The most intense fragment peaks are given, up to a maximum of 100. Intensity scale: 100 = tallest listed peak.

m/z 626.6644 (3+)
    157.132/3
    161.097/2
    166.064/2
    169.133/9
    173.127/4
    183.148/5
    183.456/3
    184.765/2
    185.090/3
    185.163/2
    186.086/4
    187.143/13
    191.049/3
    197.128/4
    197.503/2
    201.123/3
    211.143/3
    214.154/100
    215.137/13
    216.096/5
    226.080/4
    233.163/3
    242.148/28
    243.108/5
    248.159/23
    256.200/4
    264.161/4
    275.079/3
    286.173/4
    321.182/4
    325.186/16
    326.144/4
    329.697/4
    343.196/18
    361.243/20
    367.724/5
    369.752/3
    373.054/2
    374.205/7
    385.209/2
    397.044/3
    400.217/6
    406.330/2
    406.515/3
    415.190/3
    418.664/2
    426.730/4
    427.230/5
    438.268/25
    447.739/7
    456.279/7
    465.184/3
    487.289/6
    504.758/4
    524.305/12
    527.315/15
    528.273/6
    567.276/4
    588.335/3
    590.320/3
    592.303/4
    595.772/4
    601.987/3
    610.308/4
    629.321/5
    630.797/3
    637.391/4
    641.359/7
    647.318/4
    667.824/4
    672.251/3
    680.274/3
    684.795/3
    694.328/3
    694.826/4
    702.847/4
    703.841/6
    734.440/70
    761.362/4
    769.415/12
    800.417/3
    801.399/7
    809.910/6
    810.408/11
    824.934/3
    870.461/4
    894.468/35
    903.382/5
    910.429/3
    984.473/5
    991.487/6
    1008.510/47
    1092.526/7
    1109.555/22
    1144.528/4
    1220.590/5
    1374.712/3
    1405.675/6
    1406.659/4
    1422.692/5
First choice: [Carbamidomethyl]-AITIANQTNC[Carbamidomethyl]PLYITK
Posterior probability: 0.70
Lower-ranked matches: another sequence or form 0.30
Marked peaks: 214.15 a2, 734.44 y6, 1008.51 y8, 894.47 y7, 242.15 b2, 438.27 b4-H2O, 248.16 y2, 1109.56 y9, 361.24 y3, 343.20 b3, 325.19 b3-H2O, 527.32 b5, 187.14 internal IT-CO, 215.14 internal IT, 524.31 y4, 769.42 b7, 810.41 y14-NH3²⁺, 447.74 y7²⁺, 374.21 internal PLY, 456.28 b4, 641.36 b6, 1092.53 y9-NH3, 487.29 internal PLYI, 809.91 y14-H2O²⁺, 400.22 internal TIAN, 1405.68 y12-NH3, 991.49 y8-NH3, 243.11 internal NQ, 183.15 internal PL-CO, 1422.69 y12, 216.10 internal TN, 367.72 y6²⁺, 1220.59 y10-NH3, 427.23 internal IANQ, 504.76 y8²⁺, 197.13 internal IT-H2O, 667.82 y11-NH3²⁺, 610.31 y10-H2O²⁺, 186.09 internal AN, 637.39 y5, 702.85 y12-H2O²⁺, 870.46 b8, 1144.53 b10, 286.17 internal TIA, 211.14 internal PL, 275.08 internal NC[Carbamidomethyl], 415.19 internal ANQT, 588.34 internal PLYIT

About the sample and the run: The sample was obtained from Homo sapiens. Digestion was done with trypsin. The mass spectrometer used was Orbitrap Fusion Lumos, with HCD as the fragmentation method.